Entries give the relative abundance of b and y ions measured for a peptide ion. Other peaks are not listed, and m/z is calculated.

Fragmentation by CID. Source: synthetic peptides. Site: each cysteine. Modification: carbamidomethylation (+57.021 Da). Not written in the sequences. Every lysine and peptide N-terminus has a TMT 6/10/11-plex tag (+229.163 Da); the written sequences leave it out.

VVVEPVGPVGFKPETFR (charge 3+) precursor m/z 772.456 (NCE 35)
322.187|10[y2]  329.239|270[b1]  423.235|190[y3]
428.307|330[b2]  527.375|300[b3]  577.332|40[y7++]
605.843|290[y8++]  649.330|420[y5]  656.418|929[b4]
703.903|270[y10++]  732.414|420[y11++]  753.471|90[b5]
781.948|40[y12++]  830.475|999[y13++]  834.018|350[b12++]
852.539|270[b6]  882.545|10[b13++]  894.996|140[y14++]
909.561|270[b7]  944.530|440[y15++]  947.066|310[b14++]
994.064|749[y16++]  997.590|70[b15++]  1006.588|110[y6]
1071.124|230[b16++]  1105.682|60[b9]  1153.657|70[y7]
1162.703|20[b10]  1210.678|210[y8]  1309.747|60[y9]
1406.799|80[y10]  1463.821|80[y11]  1562.889|10[y12]
1659.942|90[y13]  1788.985|10[y14]

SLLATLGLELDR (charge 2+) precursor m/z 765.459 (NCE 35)
290.146|30[y2]  317.202|400[b1]  403.230|310[y3]
430.286|659[b2]  532.273|80[y4]  543.370|819[b3]
607.361|10[y11++]  614.407|669[b4]  645.357|90[y5]
702.378|559[y6]  715.455|589[b5]  815.462|320[y7]
828.539|320[b6]  885.561|649[b7]  916.510|599[y8]
987.547|999[y9]  998.645|330[b8]  1100.631|669[y10]
1127.687|500[b9]  1213.715|360[y11]  1240.771|90[b10]
1355.798|689[b11]

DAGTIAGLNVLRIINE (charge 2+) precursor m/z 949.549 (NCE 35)
345.197|999[b1]  375.187|21[y3]  416.234|75[b2]
473.256|43[b3]  485.788|118[y8++]  542.330|269[y9++]
574.303|161[b4]  606.359|11[y11++]  644.373|75[y5]
687.387|183[b5]  705.917|54[b12++]  741.936|64[y14++]
757.457|97[y6]  758.425|290[b6]  777.454|21[y15++]
815.446|150[b7]  819.001|236[b14++]  856.525|183[y7]
928.530|376[b8]  970.568|86[y8]  1042.573|54[b9]
1083.652|32[y9]  1140.674|86[y10]  1141.641|322[b10]
1211.711|107[y11]  1254.725|32[b11]  1324.795|21[y12]
1425.842|43[y13]  1482.864|11[y14]  1553.901|279[y15]

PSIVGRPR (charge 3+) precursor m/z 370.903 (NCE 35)
136.589|20[y2++]  175.119|440[y1]  214.640|60[y3++]
243.151|80[y4++]  272.172|340[y2]  292.685|280[y5++]
327.223|70[b1]  349.227|200[y6++]  392.743|100[y7++]
414.255|549[b2]  420.269|350[b6++]  428.273|90[y3]
468.795|999[b7++]  485.294|300[y4]  527.339|809[b3]
584.363|160[y5]  626.407|60[b4]  683.429|30[b5]
697.447|10[y6]  784.479|20[y7]

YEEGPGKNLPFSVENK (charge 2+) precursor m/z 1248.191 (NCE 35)
376.276|999[y1]  490.319|131[y2]  522.276|26[b2]
619.361|53[y3]  651.319|53[b3]  708.340|53[b4]
718.430|53[y4]  772.430|53[b10++]  805.393|131[b5]
845.998|105[y11++]  862.414|53[b6]  889.480|263[b12++]
923.035|158[y13++]  939.014|53[b13++]  952.530|79[y6]
987.557|79[y14++]  1003.535|53[b14++]  1049.583|447[y7]
1052.078|26[y15++]  1060.557|79[b15++]  1162.667|158[y8]
1219.672|131[b7]  1276.710|53[y9]  1333.715|79[b8]
1446.799|105[b9]  1543.852|26[b10]  1690.989|53[y11]
1845.063|53[y13]